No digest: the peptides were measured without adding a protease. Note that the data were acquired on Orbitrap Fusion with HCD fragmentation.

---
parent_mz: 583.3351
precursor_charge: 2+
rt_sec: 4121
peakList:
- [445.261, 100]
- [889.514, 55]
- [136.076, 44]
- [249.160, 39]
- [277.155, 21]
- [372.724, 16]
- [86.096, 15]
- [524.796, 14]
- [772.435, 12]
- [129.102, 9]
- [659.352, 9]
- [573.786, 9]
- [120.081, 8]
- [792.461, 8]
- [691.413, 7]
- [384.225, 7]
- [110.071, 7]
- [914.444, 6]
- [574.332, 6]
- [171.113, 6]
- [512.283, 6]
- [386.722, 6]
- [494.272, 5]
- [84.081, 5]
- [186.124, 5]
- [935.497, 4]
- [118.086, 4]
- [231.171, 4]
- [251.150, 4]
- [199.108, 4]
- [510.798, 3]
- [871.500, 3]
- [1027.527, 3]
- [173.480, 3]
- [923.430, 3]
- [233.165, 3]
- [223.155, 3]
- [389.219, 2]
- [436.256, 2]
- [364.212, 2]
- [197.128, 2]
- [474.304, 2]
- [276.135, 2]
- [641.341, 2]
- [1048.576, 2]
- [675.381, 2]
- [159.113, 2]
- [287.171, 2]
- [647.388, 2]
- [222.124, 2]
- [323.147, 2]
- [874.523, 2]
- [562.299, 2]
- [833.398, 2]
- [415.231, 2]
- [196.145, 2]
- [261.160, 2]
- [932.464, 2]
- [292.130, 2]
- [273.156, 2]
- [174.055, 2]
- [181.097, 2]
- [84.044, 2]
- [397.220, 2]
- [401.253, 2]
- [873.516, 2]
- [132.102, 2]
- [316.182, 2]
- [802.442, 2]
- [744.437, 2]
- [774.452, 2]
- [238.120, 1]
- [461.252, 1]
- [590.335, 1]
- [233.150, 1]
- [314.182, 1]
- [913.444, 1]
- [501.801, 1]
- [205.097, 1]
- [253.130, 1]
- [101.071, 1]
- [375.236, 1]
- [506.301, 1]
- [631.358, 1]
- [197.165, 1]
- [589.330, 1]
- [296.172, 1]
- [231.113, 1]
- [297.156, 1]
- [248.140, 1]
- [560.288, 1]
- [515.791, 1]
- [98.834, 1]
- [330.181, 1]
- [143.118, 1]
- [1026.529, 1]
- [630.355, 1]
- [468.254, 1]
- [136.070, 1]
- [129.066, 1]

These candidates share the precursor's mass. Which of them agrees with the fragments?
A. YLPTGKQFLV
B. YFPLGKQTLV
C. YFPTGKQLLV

Option A: YLPTGKQFLV.

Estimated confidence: very high, 99%
Peak annotations: 445.26 -> y8 2+ | 889.51 -> y8 | 136.08 -> Y immonium | 249.16 -> a2 | 277.16 -> b2 | 86.10 -> L/I immonium | 524.80 -> b9 2+ | 659.35 -> internal PTGKQF | 120.08 -> F immonium | 792.46 -> y7 | 691.41 -> y6 | 384.23 -> internal PTGK | 574.33 -> parent-H2O 2+ | 171.11 -> internal PT-CO | 512.28 -> internal PTGKQ | 84.08 -> K-NH3 immonium | 186.12 -> internal GK | 935.50 -> b8 | 118.09 -> y1 | 231.17 -> y2 | 199.11 -> internal PT | 871.50 -> y8-H2O | 233.17 -> internal FL-CO | 389.22 -> internal QFL | 436.26 -> y8-H2O 2+ | 276.14 -> internal QF | 1048.58 -> b9 | 287.17 -> internal TGK | 415.23 -> internal TGKQ | 261.16 -> internal FL | 181.10 -> internal PT-H2O | 84.04 -> Q-NH3 immonium | 774.45 -> y7-H2O | 461.25 -> internal GKQF | 314.18 -> internal GKQ | 501.80 -> y9 2+ | 101.07 -> Q immonium | 506.30 -> y4 | 248.14 -> internal QF-CO | 515.79 -> b9-H2O 2+ | 468.25 -> b8 2+